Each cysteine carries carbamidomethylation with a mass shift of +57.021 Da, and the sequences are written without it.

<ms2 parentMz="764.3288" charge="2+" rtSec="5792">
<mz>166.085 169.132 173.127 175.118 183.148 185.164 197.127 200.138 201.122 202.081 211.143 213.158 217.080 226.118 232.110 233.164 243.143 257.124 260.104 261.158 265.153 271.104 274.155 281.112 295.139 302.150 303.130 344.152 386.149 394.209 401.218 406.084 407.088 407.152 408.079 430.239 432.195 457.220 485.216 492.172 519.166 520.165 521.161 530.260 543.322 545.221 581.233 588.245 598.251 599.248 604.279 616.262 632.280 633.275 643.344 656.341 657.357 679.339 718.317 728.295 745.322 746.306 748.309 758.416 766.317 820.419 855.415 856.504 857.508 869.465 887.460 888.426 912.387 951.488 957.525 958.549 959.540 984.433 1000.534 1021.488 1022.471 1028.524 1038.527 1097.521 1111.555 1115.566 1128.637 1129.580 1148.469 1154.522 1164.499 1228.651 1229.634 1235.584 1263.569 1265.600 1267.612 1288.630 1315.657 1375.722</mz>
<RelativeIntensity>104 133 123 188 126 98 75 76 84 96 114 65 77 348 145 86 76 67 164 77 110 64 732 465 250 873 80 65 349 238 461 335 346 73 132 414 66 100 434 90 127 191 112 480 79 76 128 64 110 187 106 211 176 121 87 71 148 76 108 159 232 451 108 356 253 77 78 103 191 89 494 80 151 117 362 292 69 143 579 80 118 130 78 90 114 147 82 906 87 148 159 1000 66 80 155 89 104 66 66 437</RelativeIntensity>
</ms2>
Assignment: SNTGGQAFPQCVFD (75%)
Neutral mass: 1526.643 Da
Ions assigned: 281.112 is y2, 746.306 is b8-17, 745.322 is b8-18, 616.262 is b7, 599.248 is b7-17, 912.387 is y7, 598.251 is b7-18, 202.081 is b2, 1148.469 is b11, 303.130 is b3, 545.221 is b6

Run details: Organism of origin: Cricetulus griseus. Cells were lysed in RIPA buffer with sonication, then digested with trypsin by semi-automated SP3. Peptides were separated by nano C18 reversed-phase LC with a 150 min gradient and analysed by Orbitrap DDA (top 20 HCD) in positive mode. Sample conditions: strain: CHO-K1 (monoclonal antibody producing); material: cells; medium: SFM-II; treatment: 37 °C (no shift). The enzyme used for digestion was trypsin. The spectra come from Orbitrap Eclipse, and fragmentation was by HCD.